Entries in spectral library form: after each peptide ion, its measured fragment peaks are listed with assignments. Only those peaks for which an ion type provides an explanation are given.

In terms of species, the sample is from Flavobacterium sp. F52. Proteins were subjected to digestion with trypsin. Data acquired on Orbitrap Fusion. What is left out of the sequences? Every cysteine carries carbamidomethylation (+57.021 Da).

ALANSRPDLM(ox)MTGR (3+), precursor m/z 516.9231
590.29 : 68 [y10++]
590.79 : 71 [y10++ 13C]
611.26 : 25 [y5+]
615.31 : 82 [y11-CH4SO++]
647.30 : 148 [y11++]
647.81 : 160 [y11++ 13C]
650.82 : 162 [y12-CH4SO++]
674.31 : 65 [y12-NH3++]
682.82 : 999 [y12++]
724.34 : 37 [y6+]
739.36 : 89 [y13++]
Match confidence: probable
Not ruled out: ALANSRPDLMM(ox)TGR (outside chance)

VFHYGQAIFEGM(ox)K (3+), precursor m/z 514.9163
314.14 : 71 [y5++]
351.17 : 146 [y3+]
366.67 : 67 [b6++]
384.20 : 111 [b3+]
416.21 : 159 [y4-CH4SO+]
480.21 : 173 [y4+]
486.21 : 67 [internal HYGQ]
547.27 : 122 [b4+]
563.28 : 808 [y5-CH4SO+]
604.29 : 87 [b5+]
627.28 : 999 [y5+]
676.36 : 134 [y6-CH4SO+]
704.35 : 104 [a6+]
732.34 : 517 [b6+]
747.40 : 61 [y7-CH4SO+]
775.39 : 94 [a7+]
786.35 : 79 [b7-NH3+]
803.38 : 774 [b7+]
Match confidence: secure